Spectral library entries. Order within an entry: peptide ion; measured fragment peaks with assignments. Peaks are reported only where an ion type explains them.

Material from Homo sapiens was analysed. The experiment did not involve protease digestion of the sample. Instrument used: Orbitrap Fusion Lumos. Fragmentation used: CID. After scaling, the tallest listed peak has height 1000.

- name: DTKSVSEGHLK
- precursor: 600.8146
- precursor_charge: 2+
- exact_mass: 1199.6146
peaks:
230.149	34 <internal TK>
327.165	38 <b3-H2O>
432.211	37 <b4>
454.278	107 <y4>
471.220	33 <b9 2+>
483.773	39 <y9-H2O 2+>
492.777	313 <y9 2+>
513.266	85 <b5-H2O>
527.762	76 <b10 2+>
531.277	68 <b5>
534.296	166 <y10-H2O 2+>
543.301	1000 <y10 2+>
670.352	330 <y6>
747.349	27 <b7>
769.421	232 <y7>
838.443	106 <y8-H2O>
856.452	832 <y8>
941.432	79 <b9>
1054.520	93 <b10>
Estimated confidence: 99%

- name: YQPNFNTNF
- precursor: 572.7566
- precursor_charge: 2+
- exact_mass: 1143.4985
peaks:
292.129	316 <b2>
381.178	249 <y3>
477.209	73 <y4-H2O>
478.194	135 <y4-NH3>
495.220	847 <y4>
503.225	55 <b4>
642.290	62 <y5>
650.294	1000 <b5>
764.336	440 <b6>
835.373	340 <y7-H2O>
836.360	284 <y7-NH3>
853.382	121 <y7>
865.381	74 <b7>
962.394	58 <b8-NH3>
979.426	195 <b8>
Estimated confidence: 99%